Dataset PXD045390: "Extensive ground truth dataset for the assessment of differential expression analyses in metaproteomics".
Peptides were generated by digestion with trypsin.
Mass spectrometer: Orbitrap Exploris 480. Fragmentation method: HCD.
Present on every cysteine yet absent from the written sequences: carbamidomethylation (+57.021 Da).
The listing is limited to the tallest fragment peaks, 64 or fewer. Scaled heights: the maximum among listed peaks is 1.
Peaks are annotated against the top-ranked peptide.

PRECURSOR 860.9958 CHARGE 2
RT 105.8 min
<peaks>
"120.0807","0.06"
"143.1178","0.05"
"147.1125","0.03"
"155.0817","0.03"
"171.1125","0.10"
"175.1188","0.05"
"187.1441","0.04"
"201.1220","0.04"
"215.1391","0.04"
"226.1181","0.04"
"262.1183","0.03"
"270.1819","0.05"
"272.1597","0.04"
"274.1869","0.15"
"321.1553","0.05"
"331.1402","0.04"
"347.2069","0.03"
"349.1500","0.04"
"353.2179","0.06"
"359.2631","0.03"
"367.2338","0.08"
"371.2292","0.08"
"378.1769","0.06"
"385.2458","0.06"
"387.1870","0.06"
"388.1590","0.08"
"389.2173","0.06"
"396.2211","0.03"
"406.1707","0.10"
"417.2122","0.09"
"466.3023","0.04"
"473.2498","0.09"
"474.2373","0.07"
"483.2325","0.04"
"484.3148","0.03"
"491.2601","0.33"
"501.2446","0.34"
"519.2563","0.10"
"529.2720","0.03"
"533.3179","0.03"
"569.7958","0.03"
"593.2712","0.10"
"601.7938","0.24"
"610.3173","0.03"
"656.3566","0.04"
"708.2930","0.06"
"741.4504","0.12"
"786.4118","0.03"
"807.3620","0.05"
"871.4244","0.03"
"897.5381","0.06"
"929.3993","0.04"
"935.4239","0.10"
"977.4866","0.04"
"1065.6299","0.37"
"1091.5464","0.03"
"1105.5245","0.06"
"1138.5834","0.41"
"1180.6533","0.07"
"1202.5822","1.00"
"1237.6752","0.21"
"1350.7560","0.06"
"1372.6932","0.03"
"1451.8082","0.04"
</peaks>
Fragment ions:
147.1125 → y1 +K
359.2631 → y3 +IV
741.4504 → y7
897.5381 → y9 +GV
1065.6299 → y11 +PA
533.3179 → y11^2
1180.6533 → y12 +D
1237.6752 → y13 +G
1350.7560 → y14 +L
1451.8082 → y15 +T
171.1125 → b2 +VA
270.1819 → b3 +V
371.2292 → b4 +T
484.3148 → b5 +L
656.3566 → b7 +GD
353.2179 → b4-H2O
466.3023 → b5-H2O
143.1178 → a2
226.1181 → PAG internal
272.1597 → AVT internal
385.2458 → AVTL internal
387.1870 → TLGD internal
Top candidate: VAVTLGDPAGVGPEVIVK - 99%
Mods: none; Chemical formula: C78H133N19O24; Monoisotopic mass: 1719.9771 Da; Error: -0.0 ppm; Matched intensity: 28%; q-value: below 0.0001; Observed mass: 1719.977 Da
Likely also present: GSGFGIPGIQVDGM(ox)DVR [z=2] - y1 175.1188, y2 274.1869, b4 349.1500, b5 406.1707, b6 519.2563, y5 593.2712, y6 708.2930, b9 786.4118, y7 807.3620, y8 935.4239, y10 1105.5245, y11 1202.5822, y13 1372.6932